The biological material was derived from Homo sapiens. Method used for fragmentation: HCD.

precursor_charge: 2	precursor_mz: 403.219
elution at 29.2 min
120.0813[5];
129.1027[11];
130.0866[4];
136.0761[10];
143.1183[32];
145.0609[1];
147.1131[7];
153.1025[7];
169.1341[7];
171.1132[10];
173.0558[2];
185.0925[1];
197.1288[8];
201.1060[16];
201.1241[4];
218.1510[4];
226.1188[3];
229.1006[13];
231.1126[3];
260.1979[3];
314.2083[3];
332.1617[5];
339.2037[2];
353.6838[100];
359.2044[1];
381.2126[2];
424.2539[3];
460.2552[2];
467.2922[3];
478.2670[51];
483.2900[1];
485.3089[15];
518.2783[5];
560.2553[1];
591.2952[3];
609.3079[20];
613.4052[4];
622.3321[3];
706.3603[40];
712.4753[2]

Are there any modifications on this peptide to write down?
None.

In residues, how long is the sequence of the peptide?
The peptide is 7 residues long.

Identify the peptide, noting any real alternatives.
1. VPMPYAK - confident

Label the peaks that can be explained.
129.1027 y_1-18 | 130.0866 y_1-17 | 136.0761 Y immonium | 147.1131 y_1 | 169.1341 a_2 | 197.1288 b_2 | 201.1060 int PM-28 | 201.1241 y_2-17 | 218.1510 y_2 | 229.1006 int PM | 332.1617 int PYA | 353.6838 y_6^2 | 381.2126 y_3 | 460.2552 y_4-18 | 478.2670 y_4 | 560.2553 int PMPYA | 609.3079 y_5 | 706.3603 y_6

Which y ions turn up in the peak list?
y1, y2, y3, y4, y5 and y6.

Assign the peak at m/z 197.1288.
The ion observed at m/z 197.1288 is b_2. It represents the first 2 residues (VP), charge 1+.